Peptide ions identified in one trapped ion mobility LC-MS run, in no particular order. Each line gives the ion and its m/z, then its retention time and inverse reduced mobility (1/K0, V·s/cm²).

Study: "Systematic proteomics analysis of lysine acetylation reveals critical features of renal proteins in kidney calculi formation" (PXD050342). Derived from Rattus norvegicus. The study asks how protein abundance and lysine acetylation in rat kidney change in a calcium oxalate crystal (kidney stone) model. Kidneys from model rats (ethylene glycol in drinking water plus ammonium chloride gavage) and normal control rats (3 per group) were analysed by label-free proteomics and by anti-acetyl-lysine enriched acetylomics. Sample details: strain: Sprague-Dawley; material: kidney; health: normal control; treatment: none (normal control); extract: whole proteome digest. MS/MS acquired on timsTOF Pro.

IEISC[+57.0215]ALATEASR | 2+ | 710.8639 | 45.9 min | 1.006
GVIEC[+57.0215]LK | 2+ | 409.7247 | 25.0 min | 0.784
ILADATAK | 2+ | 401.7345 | 11.6 min | 0.771
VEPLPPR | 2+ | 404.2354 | 21.0 min | 0.845
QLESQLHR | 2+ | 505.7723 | 9.3 min | 0.881
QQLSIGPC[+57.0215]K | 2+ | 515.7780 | 22.3 min | 0.871
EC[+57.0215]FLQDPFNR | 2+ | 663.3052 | 59.1 min | 0.963
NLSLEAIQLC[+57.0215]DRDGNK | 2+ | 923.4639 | 49.5 min | 1.193
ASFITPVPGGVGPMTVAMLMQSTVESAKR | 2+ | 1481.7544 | 86.0 min | 1.354
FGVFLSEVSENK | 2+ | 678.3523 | 59.8 min | 0.998
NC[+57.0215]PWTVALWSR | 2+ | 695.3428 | 71.6 min | 0.969
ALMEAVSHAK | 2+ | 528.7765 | 15.6 min | 0.913
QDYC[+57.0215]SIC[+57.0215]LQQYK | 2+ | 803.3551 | 40.4 min | 1.057
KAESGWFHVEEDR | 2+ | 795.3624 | 27.7 min | 1.048
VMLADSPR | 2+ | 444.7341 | 18.6 min | 0.834
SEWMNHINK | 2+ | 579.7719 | 17.8 min | 0.909
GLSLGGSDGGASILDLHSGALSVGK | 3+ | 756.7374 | 70.2 min | 0.932
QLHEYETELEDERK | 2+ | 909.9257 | 20.0 min | 1.135
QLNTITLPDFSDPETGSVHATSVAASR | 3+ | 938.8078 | 65.7 min | 1.070
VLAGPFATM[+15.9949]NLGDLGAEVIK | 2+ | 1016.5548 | 79.1 min | 1.254
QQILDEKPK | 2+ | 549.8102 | 11.1 min | 0.917
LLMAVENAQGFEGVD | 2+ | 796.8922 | 71.6 min | 1.070
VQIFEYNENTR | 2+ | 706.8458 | 40.3 min | 1.020
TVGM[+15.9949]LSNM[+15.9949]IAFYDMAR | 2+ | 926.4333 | 78.5 min | 1.176
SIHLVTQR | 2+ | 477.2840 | 15.1 min | 0.863
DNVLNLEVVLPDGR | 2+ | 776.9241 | 76.9 min | 1.026
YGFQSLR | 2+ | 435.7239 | 31.0 min | 0.830
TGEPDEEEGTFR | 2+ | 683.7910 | 16.8 min | 0.948
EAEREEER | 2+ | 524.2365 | 4.5 min | 0.853
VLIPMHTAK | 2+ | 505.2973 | 24.4 min | 0.915
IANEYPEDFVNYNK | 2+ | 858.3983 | 47.4 min | 1.106
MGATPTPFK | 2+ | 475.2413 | 27.1 min | 0.810
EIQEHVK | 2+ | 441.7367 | 6.8 min | 0.808
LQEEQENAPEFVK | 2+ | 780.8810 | 30.6 min | 1.055
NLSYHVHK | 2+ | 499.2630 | 8.0 min | 0.852
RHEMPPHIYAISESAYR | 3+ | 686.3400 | 30.0 min | 0.913
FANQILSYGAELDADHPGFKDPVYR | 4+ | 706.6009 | 66.8 min | 0.942
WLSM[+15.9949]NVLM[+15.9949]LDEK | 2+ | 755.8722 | 62.0 min | 1.048
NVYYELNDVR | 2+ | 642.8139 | 40.2 min | 0.989
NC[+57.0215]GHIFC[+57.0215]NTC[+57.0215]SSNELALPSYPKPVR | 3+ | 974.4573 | 49.4 min | 1.137
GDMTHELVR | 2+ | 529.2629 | 17.0 min | 0.896
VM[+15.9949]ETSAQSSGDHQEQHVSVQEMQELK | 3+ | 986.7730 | 32.4 min | 1.113
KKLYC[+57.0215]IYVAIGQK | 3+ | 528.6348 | 37.6 min | 0.814
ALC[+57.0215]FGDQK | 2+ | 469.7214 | 21.9 min | 0.833
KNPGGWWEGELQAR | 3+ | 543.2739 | 45.5 min | 0.808
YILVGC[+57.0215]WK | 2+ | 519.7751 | 55.4 min | 0.847
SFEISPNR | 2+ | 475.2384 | 25.0 min | 0.821
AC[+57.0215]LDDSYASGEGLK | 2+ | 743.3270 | 29.4 min | 1.031
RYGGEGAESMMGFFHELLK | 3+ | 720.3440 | 78.7 min | 1.036
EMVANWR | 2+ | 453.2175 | 26.8 min | 0.811
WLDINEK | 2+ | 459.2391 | 37.3 min | 0.837
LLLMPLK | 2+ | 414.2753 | 63.0 min | 0.799